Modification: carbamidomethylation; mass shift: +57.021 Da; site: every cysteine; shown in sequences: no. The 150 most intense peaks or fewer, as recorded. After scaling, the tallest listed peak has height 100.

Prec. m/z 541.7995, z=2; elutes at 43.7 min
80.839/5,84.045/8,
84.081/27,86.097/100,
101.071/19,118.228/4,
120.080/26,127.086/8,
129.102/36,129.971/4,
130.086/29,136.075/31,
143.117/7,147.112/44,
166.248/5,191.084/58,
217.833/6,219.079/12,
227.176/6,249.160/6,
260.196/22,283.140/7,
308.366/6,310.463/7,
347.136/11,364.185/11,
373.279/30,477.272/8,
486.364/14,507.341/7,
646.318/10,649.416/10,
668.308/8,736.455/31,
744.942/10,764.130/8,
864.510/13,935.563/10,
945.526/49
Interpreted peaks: 147.112 [y1] | 260.196 [y2] | 373.279 [y3] | 486.364 [y4] | 736.455 [y6] | 864.510 [y7] | 935.563 [y8] | 219.079 [b2] | 347.136 [b3] | 129.102 [y1-18] | 130.086 [y1-17] | 283.140 [b3-64] | 646.318 [b6-64] | 191.084 [a2] | 227.176 [internal IL] | 364.185 [internal SYI] | 84.045 [imm Q-17] | 84.081 [imm K-17] | 86.097 [imm L/I] | 101.071 [imm Q] | 136.075 [imm Y]
Match: M(ox)AQSYILLK (0.99)
Modifications: oxidation on M1
Molecular formula: C49H83N11O14S
Monoisotopic mass: 1081.5842 Da
Taxon: Paramecium tetraurelia
Measured neutral mass: 1081.584 Da
Order taken from the database: S4-Y5

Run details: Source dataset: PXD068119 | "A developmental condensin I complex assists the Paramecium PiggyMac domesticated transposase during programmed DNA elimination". This sample is of Paramecium tetraurelia origin. Peptides were generated by digestion with trypsin. Measured on timsTOF Pro 2.